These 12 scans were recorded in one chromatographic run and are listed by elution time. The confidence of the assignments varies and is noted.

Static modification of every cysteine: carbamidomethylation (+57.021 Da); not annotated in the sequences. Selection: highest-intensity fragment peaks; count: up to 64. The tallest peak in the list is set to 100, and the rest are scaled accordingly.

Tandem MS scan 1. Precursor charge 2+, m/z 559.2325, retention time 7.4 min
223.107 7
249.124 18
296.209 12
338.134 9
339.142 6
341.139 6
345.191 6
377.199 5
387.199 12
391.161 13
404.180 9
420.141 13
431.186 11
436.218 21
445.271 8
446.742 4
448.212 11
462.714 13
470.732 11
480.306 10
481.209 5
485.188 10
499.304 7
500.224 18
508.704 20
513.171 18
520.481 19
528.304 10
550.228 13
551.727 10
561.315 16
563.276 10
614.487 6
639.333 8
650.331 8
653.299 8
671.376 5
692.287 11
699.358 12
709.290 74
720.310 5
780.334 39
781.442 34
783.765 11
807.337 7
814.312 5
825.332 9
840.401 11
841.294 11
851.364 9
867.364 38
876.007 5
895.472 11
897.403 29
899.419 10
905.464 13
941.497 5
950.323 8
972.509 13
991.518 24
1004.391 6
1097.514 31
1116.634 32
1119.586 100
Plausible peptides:
1. SYSACTTDGR | 0.90
Monoisotopic mass: 1116.4506 Da
Precursor mass error: -0.1 ppm
Bond coverage: 4 of 9
From protein: Matrix metalloproteinase-9 (MMP9, P14780)
Taxon: Homo sapiens
Residues the ladder does not order: S1-Y2, C5-T6, T7-R10
Fragment assignments: y4+ = 448.212 | y6+ +CT = 709.290 | y7+ +A = 780.334 | y8+ +S = 867.364 | b3+ +SYS = 338.134 | y4-NH3+ = 431.186 | b4-H2O+ = 391.161 | a2+ = 223.107 | precursor-H2O++ = 550.228

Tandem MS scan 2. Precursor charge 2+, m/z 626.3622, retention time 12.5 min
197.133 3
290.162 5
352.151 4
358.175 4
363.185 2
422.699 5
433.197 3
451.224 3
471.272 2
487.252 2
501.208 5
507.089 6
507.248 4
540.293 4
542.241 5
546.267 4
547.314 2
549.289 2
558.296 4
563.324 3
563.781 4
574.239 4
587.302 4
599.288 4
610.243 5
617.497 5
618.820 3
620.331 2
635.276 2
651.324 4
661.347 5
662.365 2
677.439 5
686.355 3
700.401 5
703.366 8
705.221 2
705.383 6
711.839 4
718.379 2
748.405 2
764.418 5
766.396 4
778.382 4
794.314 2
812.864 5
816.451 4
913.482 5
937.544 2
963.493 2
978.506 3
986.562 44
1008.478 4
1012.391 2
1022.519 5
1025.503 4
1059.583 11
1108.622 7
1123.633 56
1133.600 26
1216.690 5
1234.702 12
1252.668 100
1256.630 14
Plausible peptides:
1. KHGLLESAVAAR | 0.90
Monoisotopic mass: 1250.7095 Da
Precursor mass error: +0.3 ppm
Bond coverage: 4 of 11
From protein: Spectrin alpha chain, erythrocytic 1 (SPTA1, P02549)
Location: 728-739
Taxon: Homo sapiens
Residues the ladder does not order: G3-L4, E6-R12
Fragment assignments: y7+ = 703.366 | y8+ +L = 816.451 | y10+ +GL = 986.562 | y11+ +H = 1123.633 | y7-NH3+ = 686.355 | b7-NH3+ = 748.405 | b11-H2O+ = 1059.583

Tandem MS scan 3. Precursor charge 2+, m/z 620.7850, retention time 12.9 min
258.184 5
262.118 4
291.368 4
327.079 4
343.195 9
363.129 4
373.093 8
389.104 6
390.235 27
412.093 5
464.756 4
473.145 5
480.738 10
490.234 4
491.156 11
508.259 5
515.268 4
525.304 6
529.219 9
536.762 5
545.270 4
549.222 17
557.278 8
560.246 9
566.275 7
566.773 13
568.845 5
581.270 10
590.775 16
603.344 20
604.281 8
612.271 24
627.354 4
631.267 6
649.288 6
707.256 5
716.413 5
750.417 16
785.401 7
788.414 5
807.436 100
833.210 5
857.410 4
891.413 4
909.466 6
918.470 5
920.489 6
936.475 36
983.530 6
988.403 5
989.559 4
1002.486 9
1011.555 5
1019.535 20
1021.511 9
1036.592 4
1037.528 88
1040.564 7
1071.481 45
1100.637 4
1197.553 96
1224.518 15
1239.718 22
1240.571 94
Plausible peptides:
1. CGSETHHTRR | 0.60
2. other | 0.40
Fragment assignments: y6+ = 807.436 | y7+ +E = 936.475 | y7-H2O+ = 918.470 | precursor-NH3++ = 612.271

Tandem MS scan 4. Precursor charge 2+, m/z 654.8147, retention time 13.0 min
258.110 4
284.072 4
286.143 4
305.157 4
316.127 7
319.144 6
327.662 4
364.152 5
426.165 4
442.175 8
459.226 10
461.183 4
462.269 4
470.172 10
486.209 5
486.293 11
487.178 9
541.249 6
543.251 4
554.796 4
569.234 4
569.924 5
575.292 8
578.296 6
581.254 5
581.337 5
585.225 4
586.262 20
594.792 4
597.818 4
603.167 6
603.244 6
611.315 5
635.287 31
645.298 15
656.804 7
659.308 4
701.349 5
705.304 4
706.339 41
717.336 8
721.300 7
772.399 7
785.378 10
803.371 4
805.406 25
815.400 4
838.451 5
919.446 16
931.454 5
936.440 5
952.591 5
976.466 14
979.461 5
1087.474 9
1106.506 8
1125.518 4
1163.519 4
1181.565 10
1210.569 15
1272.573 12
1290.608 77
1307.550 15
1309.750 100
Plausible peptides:
1. QGFGNVATNTDGK | 0.90
Monoisotopic mass: 1307.6106 Da
Precursor mass error: +3.2 ppm
Bond coverage: 5 of 12
From protein: Fibrinogen beta chain (FGB, P02675)
Location: 301-313
Taxon: Homo sapiens
Residues the ladder does not order: Q1-F3, T8-K13
Fragment assignments: y6+ = 635.287 | y7+ +A = 706.339 | y8+ +V = 805.406 | y9+ +N = 919.446 | y10+ +G = 976.466 | y11-NH3+ = 1106.506 | y12-NH3+ = 1163.519 | b3-NH3+ = 316.127 | b5-H2O+ = 486.209 | b6-NH3+ = 586.262 | b11-H2O+ = 1087.474 | a3+ = 305.157

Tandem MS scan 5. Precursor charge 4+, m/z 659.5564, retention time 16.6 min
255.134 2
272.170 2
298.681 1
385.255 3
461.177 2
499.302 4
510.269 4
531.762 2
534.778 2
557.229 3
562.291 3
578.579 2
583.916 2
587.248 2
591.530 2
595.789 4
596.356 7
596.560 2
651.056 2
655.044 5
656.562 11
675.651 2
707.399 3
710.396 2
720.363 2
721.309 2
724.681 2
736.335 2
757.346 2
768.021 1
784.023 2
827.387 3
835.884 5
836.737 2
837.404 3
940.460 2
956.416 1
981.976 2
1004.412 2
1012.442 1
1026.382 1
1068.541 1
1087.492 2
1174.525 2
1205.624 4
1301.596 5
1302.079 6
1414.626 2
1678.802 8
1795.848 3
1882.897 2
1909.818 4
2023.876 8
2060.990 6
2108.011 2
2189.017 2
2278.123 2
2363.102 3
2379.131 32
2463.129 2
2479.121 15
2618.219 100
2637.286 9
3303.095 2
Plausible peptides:
1. GVCEETSGAYEKTDTDGKFLYHK | 0.60
2. other | 0.40
Fragment assignments: y5+ = 707.399 | y18+ = 2060.990 | y21+ +CEE = 2479.121 | b18-NH3++ = 956.416 | precursor-H2O++++ = 655.044

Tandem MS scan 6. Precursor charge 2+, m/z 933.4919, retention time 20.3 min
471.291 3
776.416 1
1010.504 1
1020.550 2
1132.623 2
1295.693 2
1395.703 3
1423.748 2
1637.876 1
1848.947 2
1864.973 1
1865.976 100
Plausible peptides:
1. GGSIQQYIYKQEPVQK | 0.90
Monoisotopic mass: 1864.9683 Da
Precursor mass error: +0.5 ppm
Bond coverage: 6 of 15
From protein: Proteoglycan 4 (PRG4, Q92954)
Location: 1265-1280
Taxon: Homo sapiens
Residues the ladder does not order: G1-I4, I8-Y9, K10-E12, P13-K16
Fragment assignments: y4+ = 471.291 | y9+ = 1132.623 | y10+ +Y = 1295.693 | y11+ +Q = 1423.748 | y12++ +Q = 776.416 | b9+ = 1010.504 | b12+ +KQE = 1395.703 | precursor+ = 1865.976

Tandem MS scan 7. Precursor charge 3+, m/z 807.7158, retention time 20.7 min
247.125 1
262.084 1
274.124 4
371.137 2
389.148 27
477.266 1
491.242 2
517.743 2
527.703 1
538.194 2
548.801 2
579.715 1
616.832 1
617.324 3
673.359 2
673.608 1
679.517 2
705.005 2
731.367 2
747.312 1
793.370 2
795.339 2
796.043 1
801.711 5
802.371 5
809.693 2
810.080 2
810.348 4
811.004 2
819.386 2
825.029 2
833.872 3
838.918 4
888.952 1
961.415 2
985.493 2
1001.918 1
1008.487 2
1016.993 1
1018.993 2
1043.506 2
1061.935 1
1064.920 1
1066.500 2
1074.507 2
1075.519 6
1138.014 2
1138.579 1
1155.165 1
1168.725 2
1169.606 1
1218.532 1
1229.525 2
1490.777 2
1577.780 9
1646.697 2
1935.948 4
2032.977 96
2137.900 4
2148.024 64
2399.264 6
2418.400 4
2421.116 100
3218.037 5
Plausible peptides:
1. CLDPCVVSEENM[Oxidation]NKNNIQLK | 0.90
Monoisotopic mass: 2420.1134 Da
Precursor mass error: +5.0 ppm
Bond coverage: 7 of 19
From protein: Complement factor H-related protein 5 (CFHR5, Q9BXR6)
Location: 503-522
Taxon: Homo sapiens
Residues the ladder does not order: C1-L2, C5-V6, S8-E10, N11-L19
Fragment assignments: y10++ = 616.832 | y13+ +SEE = 1577.780 | y14++ +V = 838.918 | y16+ +CV = 1935.948 | y17+ +P = 2032.977 | y17++ = 1016.993 | y18+ +D = 2148.024 | y18++ = 1074.507 | b2+ +CL = 274.124 | b3+ +D = 389.148 | b19++ = 1138.014 | y17-NH3++ = 1008.487 | b3-H2O+ = 371.137 | precursor-H2O+++ = 801.711 | precursor+ = 2421.116 | internal-NM[Oxidation] = 262.084

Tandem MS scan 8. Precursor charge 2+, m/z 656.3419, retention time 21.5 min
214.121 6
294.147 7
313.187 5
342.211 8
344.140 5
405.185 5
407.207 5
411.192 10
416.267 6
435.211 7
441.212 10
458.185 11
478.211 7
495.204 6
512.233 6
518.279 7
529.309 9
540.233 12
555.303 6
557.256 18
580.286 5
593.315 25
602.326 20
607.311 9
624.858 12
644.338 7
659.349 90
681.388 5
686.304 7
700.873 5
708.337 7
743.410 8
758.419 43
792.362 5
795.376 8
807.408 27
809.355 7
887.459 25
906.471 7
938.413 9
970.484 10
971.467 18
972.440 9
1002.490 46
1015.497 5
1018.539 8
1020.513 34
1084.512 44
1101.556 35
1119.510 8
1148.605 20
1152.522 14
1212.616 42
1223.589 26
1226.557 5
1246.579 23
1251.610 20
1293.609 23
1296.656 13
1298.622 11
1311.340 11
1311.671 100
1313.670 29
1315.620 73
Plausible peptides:
1. VKNYVDWIM[Oxidation]K | 0.99
Monoisotopic mass: 1310.6693 Da
Precursor mass error: -0.0 ppm
Bond coverage: 7 of 9
From protein: Complement C1s subcomponent (C1S, P09871)
Location: 668-677
Taxon: Homo sapiens
Residues the ladder does not order: W7-I8, M9-K10
Fragment assignments: y2+ +M[Oxidation]K = 294.147 | y4+ +WI = 593.315 | y5+ +D = 708.337 | y6+ +V = 807.408 | y7+ +Y = 970.484 | y8+ +N = 1084.512 | y9+ +K = 1212.616 | b3+ +VKN = 342.211 | b8+ = 1018.539 | y5-CH4SO+ = 644.338 | y6-CH4SO+ = 743.410 | y7-CH4SO+ = 906.471 | y8-CH4SO+ = 1020.513 | y9-CH4SO+ = 1148.605 | precursor+ = 1311.671

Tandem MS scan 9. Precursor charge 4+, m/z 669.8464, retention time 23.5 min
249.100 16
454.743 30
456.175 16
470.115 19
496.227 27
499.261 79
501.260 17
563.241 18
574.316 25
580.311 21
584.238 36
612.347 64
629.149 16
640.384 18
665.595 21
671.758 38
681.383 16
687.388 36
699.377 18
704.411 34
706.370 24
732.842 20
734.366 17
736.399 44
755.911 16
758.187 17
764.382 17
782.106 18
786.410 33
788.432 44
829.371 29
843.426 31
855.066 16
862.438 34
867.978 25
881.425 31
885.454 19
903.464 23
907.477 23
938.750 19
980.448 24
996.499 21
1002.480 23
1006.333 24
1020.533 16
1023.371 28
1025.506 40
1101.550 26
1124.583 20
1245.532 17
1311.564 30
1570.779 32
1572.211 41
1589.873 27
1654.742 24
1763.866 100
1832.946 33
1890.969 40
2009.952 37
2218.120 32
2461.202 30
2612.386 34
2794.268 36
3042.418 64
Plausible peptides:
1. SHVHLIGYSLGAHVSGFAGSSIGGTHK | 0.90
Monoisotopic mass: 2675.3568 Da
Precursor mass error: -0.1 ppm
Bond coverage: 9 of 26
From protein: Hepatic triacylglycerol lipase (LIPC, P11150)
Location: 160-186
Taxon: Homo sapiens
Residues the ladder does not order: S1-L5, G7-Y8, S9-V14, S15-A18, G23-K27
Fragment assignments: y5+ = 499.261 | y6+ +I = 612.347 | y7+ +S = 699.377 | y8+ +S = 786.410 | y9+ +G = 843.426 | y19++ = 885.454 | b5+ = 574.316 | b6+ +I = 687.388 | b8+ +GY = 907.477 | b14++ = 736.399 | b19+ = 1890.969 | y12-NH3+ = 1101.550 | precursor-NH3++++ = 665.595

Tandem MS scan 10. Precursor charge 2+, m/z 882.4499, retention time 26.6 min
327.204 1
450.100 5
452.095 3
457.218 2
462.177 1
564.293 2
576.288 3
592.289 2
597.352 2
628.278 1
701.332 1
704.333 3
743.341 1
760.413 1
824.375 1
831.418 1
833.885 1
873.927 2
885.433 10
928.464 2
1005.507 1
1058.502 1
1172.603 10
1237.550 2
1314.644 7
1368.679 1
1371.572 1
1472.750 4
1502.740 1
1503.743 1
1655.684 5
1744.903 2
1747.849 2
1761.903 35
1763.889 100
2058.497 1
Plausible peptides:
1. YKNWPESVYFFKR | 0.90
Monoisotopic mass: 1762.8831 Da
Precursor mass error: +1.2 ppm
Bond coverage: 4 of 12
From protein: Proteoglycan 4 (PRG4, Q92954)
Location: 1252-1264
Taxon: Homo sapiens
Residues the ladder does not order: Y1-K2, N3-W4, P5-V8, F10-R13
Fragment assignments: y4+ = 597.352 | y5+ +Y = 760.413 | y9+ = 1172.603 | y11+ +NW = 1472.750 | b4+ = 592.289 | a4+ = 564.293 | precursor-NH3++ = 873.927 | precursor+ = 1763.889

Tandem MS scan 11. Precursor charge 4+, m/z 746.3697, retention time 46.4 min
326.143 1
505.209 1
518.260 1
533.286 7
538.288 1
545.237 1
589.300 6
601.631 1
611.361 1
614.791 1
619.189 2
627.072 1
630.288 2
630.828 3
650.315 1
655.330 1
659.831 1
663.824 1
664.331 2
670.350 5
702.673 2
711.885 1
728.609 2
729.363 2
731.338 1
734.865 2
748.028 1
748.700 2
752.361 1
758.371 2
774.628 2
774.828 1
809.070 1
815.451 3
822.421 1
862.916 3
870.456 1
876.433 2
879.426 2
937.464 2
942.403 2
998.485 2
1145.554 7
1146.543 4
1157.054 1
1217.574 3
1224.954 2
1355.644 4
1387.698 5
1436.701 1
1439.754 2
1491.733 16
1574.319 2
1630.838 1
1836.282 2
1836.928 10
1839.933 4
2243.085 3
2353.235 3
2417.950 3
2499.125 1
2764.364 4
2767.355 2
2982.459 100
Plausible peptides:
1. AFEDELRGLDAHLEQIFQEAHGMVAR | 0.90
Monoisotopic mass: 2981.4454 Da
Precursor mass error: +1.4 ppm
Bond coverage: 11 of 25
From protein: Spectrin beta chain, erythrocytic (SPTB, P11277)
Location: 681-706
Taxon: Homo sapiens
Residues the ladder does not order: E3-D10, H12-L13, E14-Q15, Q18-E19, G22-R26
Fragment assignments: y5+ = 533.286 | y6+ +H = 670.350 | y9+ +QEA = 998.485 | y10+ +F = 1145.554 | y13++ +EQI = 758.371 | y15+++ +HL = 589.300 | y16+ +A = 1836.928 | y24+ = 2764.364 | y25++++ +F = 728.609 | b10+ = 1146.543 | b11+ +A = 1217.574 | b15++ = 862.916 | b19+++ = 748.028 | b20++ +A = 1157.054 | precursor++ = 1491.733 | precursor+ = 2982.459 | internal-EQIF = 518.260

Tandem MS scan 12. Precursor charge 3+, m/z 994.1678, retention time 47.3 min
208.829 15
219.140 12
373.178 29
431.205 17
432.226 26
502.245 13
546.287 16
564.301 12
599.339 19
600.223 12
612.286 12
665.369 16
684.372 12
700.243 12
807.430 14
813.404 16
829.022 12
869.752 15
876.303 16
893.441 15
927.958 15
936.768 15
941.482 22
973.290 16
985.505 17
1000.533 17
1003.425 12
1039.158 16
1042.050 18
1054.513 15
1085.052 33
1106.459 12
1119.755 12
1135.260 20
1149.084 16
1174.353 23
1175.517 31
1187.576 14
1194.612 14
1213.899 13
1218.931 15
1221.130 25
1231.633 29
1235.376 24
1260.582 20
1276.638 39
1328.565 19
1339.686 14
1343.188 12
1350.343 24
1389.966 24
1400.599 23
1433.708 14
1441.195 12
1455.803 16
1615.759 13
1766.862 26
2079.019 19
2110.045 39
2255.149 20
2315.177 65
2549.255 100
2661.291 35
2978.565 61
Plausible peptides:
1. VGFQSFFSLIAGLTIACNDYFVVHM[Oxidation]K | 0.90
Monoisotopic mass: 2979.4663 Da
Precursor mass error: +5.1 ppm
Bond coverage: 9 of 25
From protein: Protein S100-A10 (S100A10, P60903)
Location: 67-92
Taxon: Homo sapiens
Residues the ladder does not order: G2-Q4, S8-I10, A11-A16, C17-N18, D19-V23, H24-K26
Fragment assignments: y3+ +HM[Oxidation]K = 431.205 | y8+ = 1054.513 | y10+ +CN = 1328.565 | y16++ = 927.958 | y20+ = 2315.177 | y21++ +F = 1231.633 | y22+ +S = 2549.255 | y25++ +GFQ = 1441.195 | b4+ = 432.226 | b7+ +SFF = 813.404 | y15-NH3+ = 1766.862 | y20-H2O++ = 1149.084

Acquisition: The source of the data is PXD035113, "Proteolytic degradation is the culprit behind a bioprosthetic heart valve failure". In terms of species, the sample is from Homo sapiens. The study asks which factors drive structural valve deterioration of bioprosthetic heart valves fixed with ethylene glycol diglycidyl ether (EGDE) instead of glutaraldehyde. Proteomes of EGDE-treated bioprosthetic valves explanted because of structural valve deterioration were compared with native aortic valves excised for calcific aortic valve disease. Enzyme: trypsin. Data acquired on maXis.